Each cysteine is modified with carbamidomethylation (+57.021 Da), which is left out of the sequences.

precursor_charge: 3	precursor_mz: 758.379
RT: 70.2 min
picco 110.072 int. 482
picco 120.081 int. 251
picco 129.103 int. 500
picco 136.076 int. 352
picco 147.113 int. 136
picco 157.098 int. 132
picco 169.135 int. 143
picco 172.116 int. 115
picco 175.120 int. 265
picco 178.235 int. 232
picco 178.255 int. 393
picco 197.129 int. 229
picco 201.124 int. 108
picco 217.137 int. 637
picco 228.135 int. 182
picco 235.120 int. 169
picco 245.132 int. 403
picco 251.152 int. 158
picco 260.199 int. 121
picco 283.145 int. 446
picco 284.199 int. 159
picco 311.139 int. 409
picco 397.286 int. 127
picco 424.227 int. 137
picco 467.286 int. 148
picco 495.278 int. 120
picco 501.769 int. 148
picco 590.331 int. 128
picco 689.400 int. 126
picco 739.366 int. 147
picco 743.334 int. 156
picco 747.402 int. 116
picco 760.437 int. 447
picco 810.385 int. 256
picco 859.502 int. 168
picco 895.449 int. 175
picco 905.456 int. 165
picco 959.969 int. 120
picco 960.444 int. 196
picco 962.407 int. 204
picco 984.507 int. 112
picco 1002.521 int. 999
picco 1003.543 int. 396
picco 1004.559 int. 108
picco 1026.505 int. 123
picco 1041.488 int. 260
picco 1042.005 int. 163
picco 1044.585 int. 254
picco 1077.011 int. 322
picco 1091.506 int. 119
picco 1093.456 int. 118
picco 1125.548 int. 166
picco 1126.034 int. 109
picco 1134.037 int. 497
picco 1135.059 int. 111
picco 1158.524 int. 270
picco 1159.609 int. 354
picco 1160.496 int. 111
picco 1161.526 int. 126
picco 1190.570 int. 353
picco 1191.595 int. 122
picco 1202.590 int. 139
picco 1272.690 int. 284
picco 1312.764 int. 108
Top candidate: AFHPANTAFSNLPGTTGVDDLK
Reliability: 90%
Other contenders: nothing close
Mods: none; Monoisotopic mass: 2272.1124 Da; Explained intensity: 29%; Neutral mass: 2272.115 Da
Annotated peaks:
1002.521 y(10)
129.103 y(1)-H2O
110.072 Imm-H
311.139 b(6)-NH3^2
1158.524 b(11)
810.385 b(8)
120.081 Imm-F
905.456 y(9)
501.769 y(10)^2
739.366 b(7)
147.113 y(1)
1026.505 b(10)-H2O
260.199 y(2)
747.402 y(7)
984.507 y(10)-H2O

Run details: The sample analysed here came from Moorella thermoacetica ATCC 39073. Experimental condition: strain: ATCC 39073. The digest was prepared with trypsin. Peptides were fragmented with HCD and the spectra were recorded on Orbitrap Fusion Lumos.